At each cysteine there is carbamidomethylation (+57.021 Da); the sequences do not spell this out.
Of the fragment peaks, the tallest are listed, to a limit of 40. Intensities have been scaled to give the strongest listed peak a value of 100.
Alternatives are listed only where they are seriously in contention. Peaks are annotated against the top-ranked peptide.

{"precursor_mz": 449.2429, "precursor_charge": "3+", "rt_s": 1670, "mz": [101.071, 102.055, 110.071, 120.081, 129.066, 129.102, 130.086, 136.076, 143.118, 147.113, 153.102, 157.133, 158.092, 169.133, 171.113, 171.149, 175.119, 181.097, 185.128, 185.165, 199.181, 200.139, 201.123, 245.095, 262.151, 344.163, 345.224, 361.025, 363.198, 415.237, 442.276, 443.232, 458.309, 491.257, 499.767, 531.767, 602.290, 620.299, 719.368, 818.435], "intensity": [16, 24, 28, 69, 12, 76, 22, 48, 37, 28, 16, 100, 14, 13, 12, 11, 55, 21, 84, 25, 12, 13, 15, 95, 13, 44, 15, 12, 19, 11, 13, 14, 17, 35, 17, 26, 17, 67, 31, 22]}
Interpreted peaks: 175.12: y1+ +R | 262.15: y2+ +S | 363.20: y3+ +T | 491.26: y4+ +Q | 620.30: y5+ +E | 719.37: y6+ +V | 818.44: y7+ +V | 531.77: y9++ +PM(ox) | 185.13: b2+ +AL | 158.09: y1-NH3+ | 602.29: y5-H2O+ | 499.77: y9-CH4SO++ | 157.13: a2+ | 245.10: int PM(ox) | 344.16: int VPM(ox) | 443.23: int VPM(ox)V | 101.07: imm. Q | 102.06: imm. E
Candidate: ALVPM(ox)VVEQTSR, 99%
Modifications: oxidation on M5
Calculated mass: 1344.7071 Da
Error: -0.2 ppm
Matched intensity: 57%
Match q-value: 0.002
Source protein: ATP-dependent Clp protease proteolytic subunit (clpP, B6EHK3)
Protein positions: 15-26
Cleavage: one end was not made by the enzyme
Stretches of unproven order: A1-L2, P4-M5

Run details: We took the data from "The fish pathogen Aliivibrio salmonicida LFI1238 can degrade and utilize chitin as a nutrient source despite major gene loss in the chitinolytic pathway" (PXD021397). The analysed material came from Aliivibrio salmonicida LFI1238. The sample: strain: LFI1238; medium: minimal medium with 1% beta-chitin as sole carbon source; time: mid-exponential phase. Peptides were generated by digestion with trypsin. Instrument: Q Exactive, HCD.